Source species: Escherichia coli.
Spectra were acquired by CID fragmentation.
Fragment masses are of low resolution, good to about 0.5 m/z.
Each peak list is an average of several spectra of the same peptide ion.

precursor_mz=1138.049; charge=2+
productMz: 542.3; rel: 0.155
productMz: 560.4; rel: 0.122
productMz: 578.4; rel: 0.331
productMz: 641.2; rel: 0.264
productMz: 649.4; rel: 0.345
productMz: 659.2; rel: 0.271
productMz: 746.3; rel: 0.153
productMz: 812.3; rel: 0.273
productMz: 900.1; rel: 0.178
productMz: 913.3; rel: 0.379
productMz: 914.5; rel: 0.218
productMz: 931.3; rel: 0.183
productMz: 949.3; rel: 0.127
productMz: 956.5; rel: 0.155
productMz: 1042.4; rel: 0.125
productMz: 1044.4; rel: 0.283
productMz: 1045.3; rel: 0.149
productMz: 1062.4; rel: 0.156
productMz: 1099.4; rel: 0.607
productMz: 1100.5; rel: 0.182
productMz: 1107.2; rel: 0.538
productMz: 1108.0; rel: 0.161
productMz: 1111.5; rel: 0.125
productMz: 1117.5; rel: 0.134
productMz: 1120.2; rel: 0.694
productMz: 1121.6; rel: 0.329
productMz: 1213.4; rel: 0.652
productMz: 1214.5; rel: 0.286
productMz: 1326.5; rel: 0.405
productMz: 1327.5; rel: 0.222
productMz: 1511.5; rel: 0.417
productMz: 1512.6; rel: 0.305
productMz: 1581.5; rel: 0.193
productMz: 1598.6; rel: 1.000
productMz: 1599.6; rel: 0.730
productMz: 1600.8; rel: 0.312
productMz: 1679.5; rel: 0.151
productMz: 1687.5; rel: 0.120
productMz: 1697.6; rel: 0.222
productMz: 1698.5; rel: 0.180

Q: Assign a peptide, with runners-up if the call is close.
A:
1. ESFLTVSGQLNGETYAC[Carbamidomethyl]ALSK, confident

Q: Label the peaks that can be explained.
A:
y15 1598.6
y15 M+1 1599.6
y11 1213.4
y10 1099.4
y14 1511.5
y12 1326.5
y8 913.3
y6 649.4
y5 or b5 578.4
y14 M+1 1512.6
y11 M+1 1214.5
b10-H2O 1044.4
y7 812.3
b6-H2O 659.2
y12 M+1 1327.5
y16 or b16 1697.6
y15-NH3 1581.5
b9-H2O 931.3
y10 M+1 1100.5
y17^2 900.1
b10 1062.4
y18^2 956.5
b7-H2O 746.3
b16-H2O or y16-H2O 1679.5
b10-H2O M+1 1045.3
b9 949.3
y9 1042.4

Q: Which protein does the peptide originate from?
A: Asparagine--tRNA ligase (asnS, P0A8M0), residues 205 to 225.